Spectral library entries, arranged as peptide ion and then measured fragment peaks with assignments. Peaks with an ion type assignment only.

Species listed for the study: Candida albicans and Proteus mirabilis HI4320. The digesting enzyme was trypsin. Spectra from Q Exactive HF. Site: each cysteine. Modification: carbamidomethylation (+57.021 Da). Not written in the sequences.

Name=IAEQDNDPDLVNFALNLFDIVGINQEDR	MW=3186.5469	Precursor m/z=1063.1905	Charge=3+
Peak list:
	120.081 638 <imm F>
	157.134 114 <a2>
	158.093 72 <y1-NH3>
	175.119 547 <y1>
	185.129 210 <b2>
	200.139 197 <internal LN-CO>
	213.087 152 <internal DP>
	214.118 143 <internal VN>
	228.134 234 <internal LN>
	229.118 89 <internal DL>
	230.112 59 <internal EQ-CO>
	234.123 108 <internal NF-CO>
	240.097 96 <internal EQ-H2O>
	258.108 91 <internal EQ>
	262.118 168 <internal NF>
	290.145 152 <y2>
	299.171 99 <internal ALN>
	314.172 76 <b3>
	326.171 140 <internal PDL>
	333.156 180 <internal NFA>
	341.220 90 <internal LNL>
	372.151 74 <internal NQE>
	376.188 113 <internal LFD>
	419.191 64 <y3>
	425.239 65 <internal PDLV>
	441.196 62 <internal DPDL>
	473.159 74 <internal QDND>
	547.246 94 <y4>
	557.254 76 <b5>
	644.264 143 <y5-NH3>
	661.288 474 <y5>
	671.295 60 <b6>
	686.348 108 <internal PDLVNF>
	774.378 187 <y6>
	786.324 246 <b7>
	831.394 1000 <y7>
	930.465 614 <y8>
	998.412 166 <b9>
	1043.553 270 <y9>
	1111.480 146 <b10>
	1141.534 61 <y10-NH3>
	1158.573 323 <y10>
	1210.558 78 <b11>
	1305.639 354 <y11>
	1324.594 91 <b12>
	1418.722 76 <y12>
	1532.758 109 <y13>
	1645.852 66 <y14>
Est. probability: 99%